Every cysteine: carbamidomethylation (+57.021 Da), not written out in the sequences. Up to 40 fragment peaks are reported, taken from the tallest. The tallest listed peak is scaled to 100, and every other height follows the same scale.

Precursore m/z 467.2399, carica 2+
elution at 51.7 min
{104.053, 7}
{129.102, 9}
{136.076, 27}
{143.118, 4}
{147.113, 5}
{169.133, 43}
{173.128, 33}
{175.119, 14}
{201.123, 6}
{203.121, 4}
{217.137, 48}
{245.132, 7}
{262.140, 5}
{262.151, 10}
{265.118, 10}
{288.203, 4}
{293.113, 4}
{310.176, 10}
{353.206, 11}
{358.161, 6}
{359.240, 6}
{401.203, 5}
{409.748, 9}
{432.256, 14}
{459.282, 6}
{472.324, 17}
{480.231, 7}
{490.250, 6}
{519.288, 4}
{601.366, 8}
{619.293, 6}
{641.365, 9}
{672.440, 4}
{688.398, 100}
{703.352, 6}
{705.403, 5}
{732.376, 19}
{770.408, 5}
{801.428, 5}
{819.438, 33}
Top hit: YEAFIYK
Confidence in the match: good
Monoisotopic mass: 932.4644 Da | Explained intensity: 14% | Backbone bonds with an ion: 4 of 6 | Observed mass: 932.465 Da | Residues the ladder does not order: A3-I5
Fragment annotation: y1-H2O+ (129.102), imm(Y) (136.076), y1+ (147.113), a2+ (265.118), b2+ (293.113), y2+ (310.176), y5+ (641.365), y6+ (770.408)
Apparently also in the isolation window: IMSEIAIR [z=2] - y1+ (175.119), b2+ (245.132), y2+ (288.203), y3+ (359.240), y4+ (472.324), y5+ (601.366), y6+ (688.398), y7+ (819.438)

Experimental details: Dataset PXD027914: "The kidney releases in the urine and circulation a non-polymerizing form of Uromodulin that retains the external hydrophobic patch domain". Conditions of this sample: organism: Homo sapiens; method: Orbitrap Fusion Lumos, trypsin digest, EThcD. The digesting enzyme was trypsin. Fragmentation method: HCD.